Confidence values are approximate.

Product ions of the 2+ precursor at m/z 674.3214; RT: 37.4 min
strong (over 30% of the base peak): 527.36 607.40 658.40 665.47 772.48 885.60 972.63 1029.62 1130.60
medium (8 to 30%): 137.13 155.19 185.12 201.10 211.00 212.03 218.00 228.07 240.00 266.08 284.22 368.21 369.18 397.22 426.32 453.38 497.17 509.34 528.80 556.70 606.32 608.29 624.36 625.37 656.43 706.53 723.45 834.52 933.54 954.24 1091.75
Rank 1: GC[Carbamidomethyl]TGSLNMTLQR[Label:13C(6)15N(4)] (confidence 99%)
Molecular formula: C46[13C]6H92N14[15N]4O19S2
Monoisotopic mass: 1346.6310 Da
Backbone bonds with an ion: 9 of 11
Protein: PDZ and LIM domain protein 5 (PDLIM5, Q96HC4)
Taxon: Homo sapiens
Order not fixed by the main ion series: G1-C2, L10-Q11
Fragment assignments:
| m/z | ion |
|---|---|
| 772.48 | y6 |
| 1130.60 | y10 |
| 1029.62 | y9 |
| 885.60 | y7 |
| 972.63 | y8 |
| 658.40 | y5 |
| 527.36 | y4 |
| 665.47 | prec-H2O^2 |
| 185.12 | y1 |
| 426.32 | y3 |
| 201.10 | b2-NH3 |
| 509.34 | y4-H2O |
| 218.00 | b2 |

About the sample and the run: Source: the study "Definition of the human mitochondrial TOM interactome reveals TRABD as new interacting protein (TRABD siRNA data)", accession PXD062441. Species of origin: Homo sapiens. Sample conditions: strain: HEK293 Flp-In T-REx; material: whole cell lysate; medium: SILAC DMEM high glucose with 10% dialyzed FBS; time: 72 h after siRNA transfection; silac mix: TRABD siRNA versus non-targeting siRNA. The proteins underwent trypsin digestion. Which instrument and fragmentation? Orbitrap Ascend and HCD. Low-resolution MS/MS; allow 0.5 m/z on fragment masses.